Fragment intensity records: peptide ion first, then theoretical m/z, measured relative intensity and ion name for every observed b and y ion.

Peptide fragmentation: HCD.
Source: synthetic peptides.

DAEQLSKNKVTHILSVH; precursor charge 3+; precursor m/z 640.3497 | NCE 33
156.077	100	y1
187.071	20	b2
228.134	3	y4(2+)
255.145	5	y2
316.114	10	b3
342.177	7	y3
353.206	7	y6(2+)
403.730	5	y7(2+)
444.173	6	b4
453.264	1	y8(2+)
455.261	9	y4
557.257	2	b5
568.345	6	y5
574.333	3	y10(2+)
607.822	1	b11(2+)
638.380	3	y11(2+)
676.352	4	b12(2+)
681.896	8	y12(2+)
705.404	5	y6
732.894	2	b13(2+)
738.438	5	y13(2+)
789.436	2	b14(2+)
802.468	1	y14(2+)
806.452	6	y7
832.952	2	b15(2+)
866.989	2	y15(2+)
882.486	2	b16(2+)
905.520	2	y8
1014.521	1	b9

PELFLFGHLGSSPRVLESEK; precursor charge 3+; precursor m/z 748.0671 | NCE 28
147.113	2	y1
227.103	8	b2
276.155	1	y2
340.187	6	b3
363.187	1	y3
471.248	1	b8(2+)
479.272	1	y8(2+)
487.255	3	b4
492.230	1	y4
522.788	1	y9(2+)
527.790	1	b9(2+)
566.304	1	y10(2+)
594.815	1	y11(2+)
600.339	2	b5
651.357	1	y12(2+)
719.886	3	y13(2+)
747.408	5	b6
748.397	100	y14(2+)
804.429	1	b7
821.931	11	y15(2+)
878.473	7	y16(2+)
940.507	1	b17(2+)
941.488	1	b8
952.007	7	y17(2+)
957.536	1	y8
1008.549	6	y18(2+)
1048.544	1	b19(2+)
1054.572	1	b9
1073.071	2	y19(2+)
1131.600	1	y10
1188.622	1	y11
1301.706	1	y12

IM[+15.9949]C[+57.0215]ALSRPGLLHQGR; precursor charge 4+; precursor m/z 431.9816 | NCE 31
175.119	20	y1
232.140	12	y2
249.133	25	y4(2+)
261.127	9	b2
305.675	6	y5(2+)
360.199	39	y3
362.217	2	y6(2+)
374.216	5	y10(3+)
411.911	6	y11(3+)
421.157	2	b3
435.590	11	y12(3+)
439.254	11	y8(2+)
488.933	27	y13(3+)
497.258	29	y4
501.747	7	b9(2+)
537.945	14	y14(3+)
558.289	8	b10(2+)
560.820	56	y10(2+)
610.342	8	y5
617.362	100	y11(2+)
652.881	97	y12(2+)
723.426	9	y6
732.896	24	y13(2+)
877.500	11	y8

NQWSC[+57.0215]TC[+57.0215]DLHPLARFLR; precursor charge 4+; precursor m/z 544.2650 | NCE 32
175.119	18	y1
243.109	47	b2
288.203	2	y2
337.207	3	y8(3+)
374.901	8	y9(3+)
388.250	3	y6(2+)
413.244	35	y10(3+)
429.188	11	b3
436.777	86	y7(2+)
466.587	12	y11(3+)
500.270	25	y12(3+)
505.306	44	y8(2+)
553.613	27	y13(3+)
561.848	55	y9(2+)
582.624	30	y14(3+)
619.362	44	y10(2+)
644.650	6	y15(3+)
699.377	70	y11(2+)
749.901	100	y12(2+)
829.916	38	y13(2+)
872.547	5	y7
873.432	55	y14(2+)

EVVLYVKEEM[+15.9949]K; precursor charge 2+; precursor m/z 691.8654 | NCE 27
147.113	11	y1
229.118	93	b2
294.148	27	y2
328.187	90	b3
390.202	1	y6(2+)
423.191	9	y3
441.271	29	b4
471.734	15	y7(2+)
528.276	42	y8(2+)
552.233	23	y4
577.810	100	y9(2+)
604.334	20	b5
627.344	13	y10(2+)
680.328	48	y5
703.403	10	b6
779.397	60	y6
831.497	1	b7
942.460	98	y7
960.540	5	b8
1055.544	61	y8
1089.583	13	b9
1154.613	31	y9
1236.618	4	b10

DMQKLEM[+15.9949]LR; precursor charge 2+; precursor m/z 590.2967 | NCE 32
175.119	93	y1
247.075	35	b2
375.133	46	b3
467.263	25	y7(2+)
532.783	36	y8(2+)
564.281	54	y4
677.365	100	y5
805.460	65	y6
933.519	33	y7

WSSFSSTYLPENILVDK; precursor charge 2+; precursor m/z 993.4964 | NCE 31
147.113	8	y1
262.140	16	y2
274.119	10	b2
361.151	6	b3
361.208	12	y3
474.292	22	y4
587.376	6	y5
595.251	2	b5
701.419	9	y6
927.515	100	y8
1040.599	29	y9
1059.478	3	b9
1203.662	21	y10
1304.710	16	y11
1391.742	11	y12
1478.774	12	y13

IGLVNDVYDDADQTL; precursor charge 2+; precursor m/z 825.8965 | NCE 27
132.102	19	y1
171.113	10	b2
233.150	100	y2
284.197	54	b3
361.208	10	y3
383.265	27	b4
476.235	6	y4
497.308	13	b5
612.335	38	b6
711.404	49	b7
777.326	4	y7
874.467	20	b8
940.389	13	y8
989.494	15	b9
1104.521	22	b10
1175.558	15	b11
1290.585	29	b12
1418.643	14	b13

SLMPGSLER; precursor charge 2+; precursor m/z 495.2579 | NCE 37
175.119	15	y1
201.123	37	b2
304.162	2	y2
329.680	26	y6(2+)
332.164	1	b3
395.200	1	y7(2+)
417.246	2	y3
504.278	7	y4
561.299	29	y5
658.352	100	y6
789.392	14	y7

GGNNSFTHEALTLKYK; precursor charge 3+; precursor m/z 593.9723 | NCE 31
115.050	26	b2
147.113	21	y1
229.093	23	b3
310.176	54	y2
326.705	8	y5(2+)
343.136	5	b4
438.271	23	y3
551.355	21	y4
551.816	45	y9(2+)
602.340	39	y10(2+)
652.403	65	y5
675.874	54	y11(2+)
719.390	100	y12(2+)
765.487	30	y6
776.412	68	y13(2+)
833.433	21	y14(2+)
836.524	27	y7
965.567	32	y8
1102.625	12	y9
1203.673	6	y10

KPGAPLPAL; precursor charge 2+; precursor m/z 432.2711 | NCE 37
132.102	20	y1
203.139	6	y2
226.155	5	b2
282.679	1	b6(2+)
283.176	2	b3
300.192	16	y3
331.205	1	b7(2+)
354.214	21	b4
451.266	10	b5
564.350	100	b6
661.403	1	b7
732.440	7	b8

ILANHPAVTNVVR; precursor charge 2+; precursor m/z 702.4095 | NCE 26
175.119	7	y1
227.175	12	b2
274.187	1	y2
298.213	5	b3
373.256	1	y3
412.255	6	b4
428.256	4	y8(2+)
487.299	2	y4
496.785	19	y9(2+)
516.285	1	b10(2+)
549.314	43	b5
553.807	14	y10(2+)
565.819	1	b11(2+)
588.346	7	y5
589.325	32	y11(2+)
645.867	17	y12(2+)
646.367	8	b6
687.415	4	y6
717.404	2	b7
758.452	6	y7
816.473	2	b8
855.505	100	y8
917.520	1	b9
992.564	8	y9
1031.563	1	b10
1106.607	4	y10
1130.632	1	b11
1177.644	5	y11
1229.700	2	b12
1290.728	1	y12